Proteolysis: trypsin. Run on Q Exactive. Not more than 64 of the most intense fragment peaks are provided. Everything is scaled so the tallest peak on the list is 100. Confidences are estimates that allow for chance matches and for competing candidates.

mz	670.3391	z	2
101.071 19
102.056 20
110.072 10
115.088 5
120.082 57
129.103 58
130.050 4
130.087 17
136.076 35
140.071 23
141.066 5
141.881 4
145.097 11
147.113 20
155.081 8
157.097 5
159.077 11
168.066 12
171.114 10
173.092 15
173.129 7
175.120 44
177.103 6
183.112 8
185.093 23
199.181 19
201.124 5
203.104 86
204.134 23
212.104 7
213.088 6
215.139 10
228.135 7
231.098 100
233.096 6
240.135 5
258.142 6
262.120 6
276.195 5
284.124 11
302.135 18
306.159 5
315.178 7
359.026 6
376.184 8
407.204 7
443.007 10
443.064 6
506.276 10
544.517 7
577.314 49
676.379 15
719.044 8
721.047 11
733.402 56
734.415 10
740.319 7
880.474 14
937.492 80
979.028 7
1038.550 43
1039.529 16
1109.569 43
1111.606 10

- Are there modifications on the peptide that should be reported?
  None.

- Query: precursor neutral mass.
  Evaluating 2 × (m/z − 1.00728) gives 1338.664 Da.

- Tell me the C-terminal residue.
  R = arginine.

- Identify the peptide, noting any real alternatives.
  * TEATGFGVAVTMR - 0.99

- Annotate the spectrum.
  {"immonium E": 102.056, "immonium F": 120.082, "GV-CO internal": 129.103, "TG-H2O internal": 141.066, "AT-CO internal": 145.097, "AT-H2O internal": 155.081, "GV internal": 157.097, "TG internal": 159.077, "VA internal": 171.114, "AT internal": 173.092, "VT-CO internal": 173.129, "y1": 175.120, "VT-H2O internal": 183.112, "VT internal": 201.124, "a2": 203.104, "b2-H2O": 213.088, "GVA internal": 228.135, "b2": 231.098, "TM internal": 233.096, "GFG internal": 262.120, "b3-H2O": 284.124, "b3": 302.135, "y2": 306.159, "y3": 407.204, "y4": 506.276, "y5": 577.314, "y6": 676.379, "y7": 733.402, "y8": 880.474, "y9": 937.492, "y10": 1038.550, "y11": 1109.569}

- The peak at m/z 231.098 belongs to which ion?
  Peak m/z 231.098 -> b2: the first 2 residues (TE), charge 1+.